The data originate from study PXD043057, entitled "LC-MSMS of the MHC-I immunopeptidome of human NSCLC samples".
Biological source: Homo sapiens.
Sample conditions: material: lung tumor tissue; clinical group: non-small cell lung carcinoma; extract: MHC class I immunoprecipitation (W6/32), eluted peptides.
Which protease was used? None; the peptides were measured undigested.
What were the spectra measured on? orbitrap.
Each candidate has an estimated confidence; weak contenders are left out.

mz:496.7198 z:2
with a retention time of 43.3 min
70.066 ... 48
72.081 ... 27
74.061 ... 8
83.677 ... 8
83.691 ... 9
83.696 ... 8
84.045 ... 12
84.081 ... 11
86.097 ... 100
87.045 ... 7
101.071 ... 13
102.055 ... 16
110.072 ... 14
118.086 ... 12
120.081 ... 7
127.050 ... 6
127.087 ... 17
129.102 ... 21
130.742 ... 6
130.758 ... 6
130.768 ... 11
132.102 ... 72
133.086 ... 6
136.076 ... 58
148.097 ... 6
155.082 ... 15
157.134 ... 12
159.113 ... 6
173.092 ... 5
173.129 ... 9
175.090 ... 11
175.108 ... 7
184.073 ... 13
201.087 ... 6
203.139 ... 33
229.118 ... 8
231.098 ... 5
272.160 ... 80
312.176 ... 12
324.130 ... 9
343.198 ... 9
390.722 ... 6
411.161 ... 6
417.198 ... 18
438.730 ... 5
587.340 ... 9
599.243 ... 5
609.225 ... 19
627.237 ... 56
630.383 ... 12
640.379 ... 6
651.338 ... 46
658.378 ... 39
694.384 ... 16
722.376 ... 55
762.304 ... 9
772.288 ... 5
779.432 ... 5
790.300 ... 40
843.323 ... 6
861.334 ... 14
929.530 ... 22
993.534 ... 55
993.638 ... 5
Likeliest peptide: AHDSSEYAI
Posterior probability: 0.99
Chemical formula: C42H61N11O17; Theoretical neutral mass: 991.4247 Da; Error: +0.4 ppm; Explained intensity: 39%; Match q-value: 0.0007; Taxon: Homo sapiens; Observed mass: 991.425 Da
Ions assigned: immonium E-H2O at 84.045 | immonium L/I at 86.097 | immonium E at 102.055 | immonium H at 110.072 | y1 at 132.102 | immonium Y at 136.076 | y2 at 203.139 | b3 at 324.130 | b4 at 411.161 | a6 at 599.243 | b6-H2O at 609.225 | b6 at 627.237 | a7 at 762.304 | b7-H2O at 772.288 | b7 at 790.300 | b8-H2O at 843.323 | b8 at 861.334